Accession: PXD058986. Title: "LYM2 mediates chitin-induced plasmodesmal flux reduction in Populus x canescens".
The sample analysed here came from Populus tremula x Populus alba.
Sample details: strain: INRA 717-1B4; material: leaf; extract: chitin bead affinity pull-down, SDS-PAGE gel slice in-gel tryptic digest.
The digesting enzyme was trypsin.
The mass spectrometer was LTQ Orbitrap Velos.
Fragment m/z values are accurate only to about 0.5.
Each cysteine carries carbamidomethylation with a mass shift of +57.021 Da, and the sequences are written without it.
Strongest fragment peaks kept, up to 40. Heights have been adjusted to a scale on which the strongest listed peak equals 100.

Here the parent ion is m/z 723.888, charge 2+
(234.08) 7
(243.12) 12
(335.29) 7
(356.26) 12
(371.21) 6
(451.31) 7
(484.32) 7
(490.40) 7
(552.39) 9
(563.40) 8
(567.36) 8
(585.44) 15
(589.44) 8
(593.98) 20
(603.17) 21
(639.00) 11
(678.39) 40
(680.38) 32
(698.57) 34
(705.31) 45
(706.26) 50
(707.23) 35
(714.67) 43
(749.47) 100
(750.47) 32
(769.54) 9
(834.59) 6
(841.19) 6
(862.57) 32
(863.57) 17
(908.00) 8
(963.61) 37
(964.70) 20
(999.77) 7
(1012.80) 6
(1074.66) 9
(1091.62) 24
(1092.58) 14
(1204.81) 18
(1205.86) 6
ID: LEIQTIADDITSK
ID confidence: 99%
Mods: none | Molecular formula: C62H107N15O24 | Calculated monoisotopic mass: 1445.7613 Da | Intensity explained: 70% | Bond coverage: 9 of 12 | Measured neutral mass: 1445.761 Da
Marked peaks: 749.47: y7, 714.67: precursor-H2O(2+), 678.39: y6, 963.61: y9, 698.57: b6, 750.47: y7 13C, 862.57: y8, 1091.62: y10, 603.17: y11(2+), 593.98: y11-H2O(2+), 964.70: y9 13C, 1204.81: y11, 863.57: y8 13C, 585.44: b5, 1092.58: y10 13C, 243.12: b2, 356.26: b3, 1074.66: y10-NH3, 769.54: b7, 567.36: b5-H2O, 563.40: y5, 484.32: b4, 335.29: y3, 999.77: b9, 1205.86: y11 13C